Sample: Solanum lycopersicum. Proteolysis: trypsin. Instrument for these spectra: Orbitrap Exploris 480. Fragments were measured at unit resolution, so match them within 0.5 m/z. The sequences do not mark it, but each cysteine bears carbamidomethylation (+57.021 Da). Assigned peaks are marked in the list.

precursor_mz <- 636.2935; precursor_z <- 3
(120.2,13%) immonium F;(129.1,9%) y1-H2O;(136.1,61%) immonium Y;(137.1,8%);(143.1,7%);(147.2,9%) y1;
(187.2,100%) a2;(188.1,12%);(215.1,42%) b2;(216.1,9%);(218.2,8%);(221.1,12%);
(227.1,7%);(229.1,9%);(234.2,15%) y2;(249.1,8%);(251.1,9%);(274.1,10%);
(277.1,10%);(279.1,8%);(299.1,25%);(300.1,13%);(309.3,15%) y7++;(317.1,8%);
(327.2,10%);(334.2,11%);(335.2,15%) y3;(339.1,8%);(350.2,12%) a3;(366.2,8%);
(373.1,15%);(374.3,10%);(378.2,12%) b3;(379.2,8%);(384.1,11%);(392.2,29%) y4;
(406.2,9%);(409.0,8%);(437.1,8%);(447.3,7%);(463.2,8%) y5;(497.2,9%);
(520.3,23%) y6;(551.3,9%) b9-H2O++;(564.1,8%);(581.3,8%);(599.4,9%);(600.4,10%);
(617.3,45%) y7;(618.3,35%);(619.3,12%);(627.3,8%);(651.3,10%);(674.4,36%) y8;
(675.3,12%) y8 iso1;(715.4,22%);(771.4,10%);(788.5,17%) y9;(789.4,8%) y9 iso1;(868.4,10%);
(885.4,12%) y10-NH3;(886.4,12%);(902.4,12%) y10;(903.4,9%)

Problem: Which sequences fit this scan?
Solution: TLYYGEFMNNGPGAGTSK (99%)